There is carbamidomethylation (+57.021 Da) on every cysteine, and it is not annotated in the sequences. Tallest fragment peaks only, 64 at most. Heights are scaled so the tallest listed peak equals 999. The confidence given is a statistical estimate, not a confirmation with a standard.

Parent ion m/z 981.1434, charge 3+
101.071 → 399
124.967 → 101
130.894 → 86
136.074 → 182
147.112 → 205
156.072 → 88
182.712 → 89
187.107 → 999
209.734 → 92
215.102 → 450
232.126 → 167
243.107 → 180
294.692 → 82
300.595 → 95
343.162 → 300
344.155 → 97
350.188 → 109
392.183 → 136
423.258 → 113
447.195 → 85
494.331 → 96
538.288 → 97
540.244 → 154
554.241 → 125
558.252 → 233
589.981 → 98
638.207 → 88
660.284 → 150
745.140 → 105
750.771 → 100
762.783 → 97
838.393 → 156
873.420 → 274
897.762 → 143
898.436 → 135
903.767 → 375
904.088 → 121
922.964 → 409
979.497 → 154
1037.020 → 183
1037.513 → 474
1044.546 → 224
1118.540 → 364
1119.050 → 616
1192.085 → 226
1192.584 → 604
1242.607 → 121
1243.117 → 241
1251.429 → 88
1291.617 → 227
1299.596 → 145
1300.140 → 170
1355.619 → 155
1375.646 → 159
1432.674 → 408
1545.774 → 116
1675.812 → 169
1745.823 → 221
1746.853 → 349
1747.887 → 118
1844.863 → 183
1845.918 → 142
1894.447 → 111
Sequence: DVQNTFYDIVAELGAMEHAQAVDYIK selected as M+1 (probable)
Modified residues: none
Elemental formula: C131H198N32O43S
Theoretical neutral mass: 2939.4011 Da
Backbone bonds with an ion: 16 of 25
From protein: NADPH--cytochrome P450 reductase (POR, P16435)
Peak identities:
- y1, 147.11
- y3, 423.26
- y4, 538.29
- y9, 1044.55
- y12, 1375.65
- y13, 1432.67
- y14, 1545.77
- y16, 1745.82
- y16++, 873.42
- y17++, 922.96
- y18++, 979.50
- y19++, 1037.02
- y20++, 1118.54
- y21++, 1192.09
- y22++, 1242.61
- b2, 215.10
- b3, 343.16
- b5, 558.25
- b5-H2O, 540.24
- a2, 187.11
- int(QN), 243.11
- int(QNT), 344.16
- int(YDI), 392.18
- imm Q, 101.07
- imm Y, 136.07
- y19++ isotope, 1037.51
- y20++ isotope, 1119.05
- y21++ isotope, 1192.58
- y22++ isotope, 1243.12

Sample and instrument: Sample origin: Homo sapiens. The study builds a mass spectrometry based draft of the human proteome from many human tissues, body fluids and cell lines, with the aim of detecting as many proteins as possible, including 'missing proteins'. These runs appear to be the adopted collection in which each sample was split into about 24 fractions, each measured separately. The proteins were cleaved with trypsin. Fragmentation: HCD.